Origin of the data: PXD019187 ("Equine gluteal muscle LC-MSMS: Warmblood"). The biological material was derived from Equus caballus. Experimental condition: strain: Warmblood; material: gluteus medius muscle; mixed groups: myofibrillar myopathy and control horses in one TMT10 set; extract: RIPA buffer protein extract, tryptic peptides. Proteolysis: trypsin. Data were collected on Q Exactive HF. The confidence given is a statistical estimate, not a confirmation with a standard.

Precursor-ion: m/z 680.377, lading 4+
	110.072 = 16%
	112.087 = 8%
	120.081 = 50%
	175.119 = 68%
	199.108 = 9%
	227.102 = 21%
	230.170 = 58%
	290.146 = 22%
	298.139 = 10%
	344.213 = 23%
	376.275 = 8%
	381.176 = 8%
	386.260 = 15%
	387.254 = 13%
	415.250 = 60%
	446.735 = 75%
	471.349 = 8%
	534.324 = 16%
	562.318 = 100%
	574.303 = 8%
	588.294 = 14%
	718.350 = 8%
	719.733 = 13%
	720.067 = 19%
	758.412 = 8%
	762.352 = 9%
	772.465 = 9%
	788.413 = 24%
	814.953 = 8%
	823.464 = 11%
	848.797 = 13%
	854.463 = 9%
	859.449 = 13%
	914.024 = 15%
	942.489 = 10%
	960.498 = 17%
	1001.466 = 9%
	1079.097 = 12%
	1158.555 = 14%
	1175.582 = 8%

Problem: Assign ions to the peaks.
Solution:
mz,ion
175.119,y1 +R
290.146,y2 +D
446.735,y7 2+
1175.582,y10 +PAD
588.294,y10 2+
823.464,y12 2+ +IK(+229.16)
1079.097,y17 2+
719.733,y17 3+
344.213,b1 +(+229.16)-N
415.250,b2 +A
562.318,b3 +F
788.413,b5 +PE
859.449,b6 +A
960.498,b7 +T
772.465,b10 2+ +IIK(+229.16)
914.024,b13 2+ +PAD
848.797,b19 3+
762.352,y6-NH3
1158.555,y10-NH3
758.412,y11-NH3 2+
814.953,y12-NH3 2+
942.489,b7-H2O
387.254,a2
534.324,a3
199.108,int PE-CO
227.102,int PE
298.139,int PEA
471.349,int IK(+229.16)
112.087,immonium R-NH3
120.081,immonium F
230.170,whole tag
720.067,y17 3+ iso1

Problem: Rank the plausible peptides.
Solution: (+229.16)-NAFPEATIIK(+229.16)PADIFGREDR
Assignment confidence: firm, 99%

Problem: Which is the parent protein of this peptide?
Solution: NADH dehydrogenase [ubiquinone] 1 alpha subcomplex subunit 9, mitochondrial (K9K273), residues 193 to 212; the same sequence is also encoded elsewhere (other genes: 1).

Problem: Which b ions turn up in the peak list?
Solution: b1, b2, b3, b5, b6, b7, b10, b13 and b19.

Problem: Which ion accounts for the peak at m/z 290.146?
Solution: m/z 290.146 is assigned as y2, that is, the last 2 residues (DR), charge 1+.